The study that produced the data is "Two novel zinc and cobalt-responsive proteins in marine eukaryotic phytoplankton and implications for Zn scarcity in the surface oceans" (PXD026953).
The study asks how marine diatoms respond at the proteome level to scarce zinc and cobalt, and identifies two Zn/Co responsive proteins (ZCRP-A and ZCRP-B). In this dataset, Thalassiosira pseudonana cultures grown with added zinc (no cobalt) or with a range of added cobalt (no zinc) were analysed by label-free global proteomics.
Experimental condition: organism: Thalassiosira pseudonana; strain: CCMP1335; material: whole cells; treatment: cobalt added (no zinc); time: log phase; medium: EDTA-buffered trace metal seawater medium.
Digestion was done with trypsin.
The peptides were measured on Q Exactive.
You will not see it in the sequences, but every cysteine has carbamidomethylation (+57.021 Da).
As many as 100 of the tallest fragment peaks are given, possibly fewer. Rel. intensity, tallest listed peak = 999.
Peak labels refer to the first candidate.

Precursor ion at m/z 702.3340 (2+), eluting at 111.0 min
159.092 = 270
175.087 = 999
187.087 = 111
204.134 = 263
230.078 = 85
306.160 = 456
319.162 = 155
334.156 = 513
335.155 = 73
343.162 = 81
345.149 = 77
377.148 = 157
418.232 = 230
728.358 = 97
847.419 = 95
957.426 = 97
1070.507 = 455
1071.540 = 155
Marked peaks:
m/z 334.156: b2
m/z 306.160: a2
m/z 1070.507: y9
m/z 159.092: Imm-W
m/z 204.134: y2
m/z 418.232: y4
m/z 377.148: int(NDF)
m/z 319.162: y3
m/z 957.426: y8
m/z 728.358: y6
m/z 230.078: int(ND)
m/z 343.162: int(LND)
Interpretation: FWLNDFYVDGK
Probability correct: 0.99
Alternative assignments: none close
Modified residues: none
Chemical formula: C69H90N14O18
Theoretical neutral mass: 1402.6558 Da
Precursor error: -1.6 ppm
Bond coverage: 6 of 10
Protein: Complex I-75kD (nad11, Q3S282)
Position in protein: 713-723
Neutral mass: 1402.653 Da
Order not fixed by the main ion series: F1-W2, N4-D5, F6-Y7, G10-K11